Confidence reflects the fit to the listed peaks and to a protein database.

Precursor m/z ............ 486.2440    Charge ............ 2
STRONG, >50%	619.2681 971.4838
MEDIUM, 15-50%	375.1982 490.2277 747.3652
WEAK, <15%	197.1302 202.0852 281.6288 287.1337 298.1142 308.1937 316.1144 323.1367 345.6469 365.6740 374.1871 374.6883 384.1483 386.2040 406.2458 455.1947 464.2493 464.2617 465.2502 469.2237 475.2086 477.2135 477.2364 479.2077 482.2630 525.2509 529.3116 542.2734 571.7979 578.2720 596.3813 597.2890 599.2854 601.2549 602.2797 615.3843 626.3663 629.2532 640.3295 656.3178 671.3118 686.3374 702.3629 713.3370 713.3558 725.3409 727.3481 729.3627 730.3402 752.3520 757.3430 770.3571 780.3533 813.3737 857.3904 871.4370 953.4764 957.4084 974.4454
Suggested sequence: [-17.0265]-QLKEDAER
Estimated probability: 0.99
Chemical formula: C40H66N12O16; Mass error: +1.5 ppm; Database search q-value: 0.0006; Order not shown by the fragments: Q1-L2, A6-R8
What each peak is: a2 (197.13), y2-17 (287.13), internal-EDA (316.11), y6-17^2+ (365.67), y6^2+ (374.19), y3 (375.20), b4-18 (464.25), p-18^2+ (477.24), b4 (482.26), y4 (490.23), b5 (597.29), y5-18 (601.25), y5 (619.27), y6-18 (729.36), y6-17 (730.34), y6 (747.37), p (971.48)

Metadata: Sample: Adineta vaga. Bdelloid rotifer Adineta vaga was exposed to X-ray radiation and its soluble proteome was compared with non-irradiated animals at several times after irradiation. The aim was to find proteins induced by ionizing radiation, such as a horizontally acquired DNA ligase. Proteolysis: trypsin. Spectra from timsTOF Pro.